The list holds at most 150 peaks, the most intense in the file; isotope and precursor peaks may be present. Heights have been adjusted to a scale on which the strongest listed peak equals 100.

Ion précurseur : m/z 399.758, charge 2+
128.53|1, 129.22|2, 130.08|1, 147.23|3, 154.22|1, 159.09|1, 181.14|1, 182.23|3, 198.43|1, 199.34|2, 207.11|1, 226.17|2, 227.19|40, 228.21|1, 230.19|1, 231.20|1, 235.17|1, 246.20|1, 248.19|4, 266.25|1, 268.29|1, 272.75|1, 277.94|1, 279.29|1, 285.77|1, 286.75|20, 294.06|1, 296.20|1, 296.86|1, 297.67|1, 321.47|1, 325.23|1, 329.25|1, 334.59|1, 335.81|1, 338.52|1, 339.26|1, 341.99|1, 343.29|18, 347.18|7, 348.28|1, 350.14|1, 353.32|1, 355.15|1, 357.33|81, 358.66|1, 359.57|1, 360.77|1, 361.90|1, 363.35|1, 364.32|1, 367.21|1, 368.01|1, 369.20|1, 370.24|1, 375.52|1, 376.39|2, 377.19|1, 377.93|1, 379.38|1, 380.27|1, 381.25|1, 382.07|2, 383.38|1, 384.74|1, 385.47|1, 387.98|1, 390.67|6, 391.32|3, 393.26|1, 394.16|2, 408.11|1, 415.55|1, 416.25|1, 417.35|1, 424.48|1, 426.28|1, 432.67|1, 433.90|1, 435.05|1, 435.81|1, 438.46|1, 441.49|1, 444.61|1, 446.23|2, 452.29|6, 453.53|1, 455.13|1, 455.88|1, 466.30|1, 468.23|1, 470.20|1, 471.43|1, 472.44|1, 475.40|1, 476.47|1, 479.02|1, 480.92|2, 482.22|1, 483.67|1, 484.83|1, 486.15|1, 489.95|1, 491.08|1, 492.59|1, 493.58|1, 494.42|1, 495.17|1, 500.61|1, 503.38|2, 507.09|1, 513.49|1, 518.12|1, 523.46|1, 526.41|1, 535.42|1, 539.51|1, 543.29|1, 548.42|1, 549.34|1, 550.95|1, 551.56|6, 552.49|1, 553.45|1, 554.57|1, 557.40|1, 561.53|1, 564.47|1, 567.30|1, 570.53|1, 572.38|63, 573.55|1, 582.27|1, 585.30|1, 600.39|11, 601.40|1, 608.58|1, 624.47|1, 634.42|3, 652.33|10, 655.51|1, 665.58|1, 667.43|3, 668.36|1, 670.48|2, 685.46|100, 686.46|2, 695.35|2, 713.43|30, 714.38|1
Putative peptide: unknown
Neutral mass: 797.501 Da

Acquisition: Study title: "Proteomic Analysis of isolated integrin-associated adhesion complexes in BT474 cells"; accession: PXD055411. In terms of species, the sample is from Homo sapiens. Integrin-associated adhesion complexes were isolated from HER2-positive BT474 breast cancer cells plated on different extracellular matrix substrates (fibronectin, collagen, latency-associated peptide) and analysed by proteomics. The study relates to adhesion and receptor trafficking in the context of trastuzumab response, with repeated independent experiments each run as several fractions. The experiment used LTQ FT as its mass spectrometer. Fragment m/z values are accurate only to about 0.5.